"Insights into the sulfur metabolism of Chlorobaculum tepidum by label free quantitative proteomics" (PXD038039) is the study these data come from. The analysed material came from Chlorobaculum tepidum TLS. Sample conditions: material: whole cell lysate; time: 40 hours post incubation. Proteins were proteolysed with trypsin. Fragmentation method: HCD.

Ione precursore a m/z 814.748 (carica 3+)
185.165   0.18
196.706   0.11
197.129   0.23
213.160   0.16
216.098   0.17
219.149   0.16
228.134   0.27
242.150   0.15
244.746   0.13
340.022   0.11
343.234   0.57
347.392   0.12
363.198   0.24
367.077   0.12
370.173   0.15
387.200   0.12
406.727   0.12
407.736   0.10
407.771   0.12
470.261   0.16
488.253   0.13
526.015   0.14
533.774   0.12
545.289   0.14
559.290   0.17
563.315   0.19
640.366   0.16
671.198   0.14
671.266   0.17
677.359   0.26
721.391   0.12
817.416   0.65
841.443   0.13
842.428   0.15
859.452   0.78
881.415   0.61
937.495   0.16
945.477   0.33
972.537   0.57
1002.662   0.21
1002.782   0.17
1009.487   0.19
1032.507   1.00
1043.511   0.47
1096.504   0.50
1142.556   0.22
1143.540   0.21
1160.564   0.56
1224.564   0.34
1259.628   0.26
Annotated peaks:
  363.198 y3
  563.315 y5
  677.359 y6
  881.415 y8
  1096.504 y10
  1224.564 y11
  545.289 b5
  859.452 b8
  972.537 b9
  817.416 y8-CH4SO
  945.477 y9-CH4SO
  1032.507 y10-CH4SO
  1160.564 y11-CH4SO
  1259.628 y12-CH4SO
  640.366 b6-H2O
  841.443 b8-H2O
  842.428 b8-NH3
Candidate sequences:
  TSLKDLSNIFVQSQGM[Oxidation]NSLTSR [90%]
Theoretical neutral mass: 2441.2220 Da
Explained intensity: 54%
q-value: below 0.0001
Protein: AcrB/AcrD/AcrF family protein (CT2047, Q8KAV4)
Protein positions: 791-812
Order not shown by the fragments: T1-D5, L6-N8, F10-V11, S13-Q14, G15-M16, S18-L19, T20-R22